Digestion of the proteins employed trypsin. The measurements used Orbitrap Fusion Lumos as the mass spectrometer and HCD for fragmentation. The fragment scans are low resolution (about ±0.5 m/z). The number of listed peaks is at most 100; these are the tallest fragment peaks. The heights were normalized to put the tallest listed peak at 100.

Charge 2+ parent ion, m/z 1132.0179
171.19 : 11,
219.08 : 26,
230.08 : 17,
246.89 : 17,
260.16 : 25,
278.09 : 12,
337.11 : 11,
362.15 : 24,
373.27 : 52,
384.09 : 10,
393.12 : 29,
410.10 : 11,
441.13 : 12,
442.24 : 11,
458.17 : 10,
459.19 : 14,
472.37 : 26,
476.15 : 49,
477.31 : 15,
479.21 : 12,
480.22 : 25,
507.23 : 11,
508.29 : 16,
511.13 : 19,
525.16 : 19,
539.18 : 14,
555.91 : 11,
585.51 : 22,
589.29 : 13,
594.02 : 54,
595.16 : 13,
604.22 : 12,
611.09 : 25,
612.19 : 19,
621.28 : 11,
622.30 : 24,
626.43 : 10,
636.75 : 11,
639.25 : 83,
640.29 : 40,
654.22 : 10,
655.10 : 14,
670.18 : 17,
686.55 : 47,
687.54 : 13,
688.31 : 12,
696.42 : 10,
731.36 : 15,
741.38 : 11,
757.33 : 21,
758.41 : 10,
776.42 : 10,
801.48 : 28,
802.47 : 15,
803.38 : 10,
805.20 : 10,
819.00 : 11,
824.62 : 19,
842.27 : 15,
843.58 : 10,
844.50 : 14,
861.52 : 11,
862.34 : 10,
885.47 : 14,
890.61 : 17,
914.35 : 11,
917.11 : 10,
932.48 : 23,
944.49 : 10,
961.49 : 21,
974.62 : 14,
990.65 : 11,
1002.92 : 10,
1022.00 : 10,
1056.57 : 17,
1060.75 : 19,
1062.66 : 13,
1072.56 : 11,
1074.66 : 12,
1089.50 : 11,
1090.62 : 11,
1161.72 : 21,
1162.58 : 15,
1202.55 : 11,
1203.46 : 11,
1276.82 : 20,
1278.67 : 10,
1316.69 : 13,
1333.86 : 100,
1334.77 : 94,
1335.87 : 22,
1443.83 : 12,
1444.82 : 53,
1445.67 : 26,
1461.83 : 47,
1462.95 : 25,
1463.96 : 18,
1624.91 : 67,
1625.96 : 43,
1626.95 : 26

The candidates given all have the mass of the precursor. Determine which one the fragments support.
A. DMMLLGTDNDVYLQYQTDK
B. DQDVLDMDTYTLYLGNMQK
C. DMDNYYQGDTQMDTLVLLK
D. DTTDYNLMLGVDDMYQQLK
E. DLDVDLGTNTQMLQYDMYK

DMDNYYQGDTQMDTLVLLK, choice C.

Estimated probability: 99%
Ions assigned:
mz,ion
260.16,y2
373.27,y3
472.37,y4
585.51,y5
686.55,y6
801.48,y7
932.48,y8
1060.75,y9
1161.72,y10
1276.82,y11
1333.86,y12
1461.83,y13
1624.91,y14
1074.66,y18 2+
362.15,b3
476.15,b4
639.25,b5
1316.69,y12-NH3
1443.83,y13-H2O
1444.82,y13-NH3
458.17,b4-H2O
459.19,b4-NH3
621.28,b5-H2O
622.30,b5-NH3
219.08,a2
477.31,b4 13C
640.29,b5 13C
687.54,y6 13C
802.47,y7 13C
1162.58,y10 13C
1334.77,y12 13C
1445.67,y13-NH3 13C
1462.95,y13 13C
1625.96,y14 13C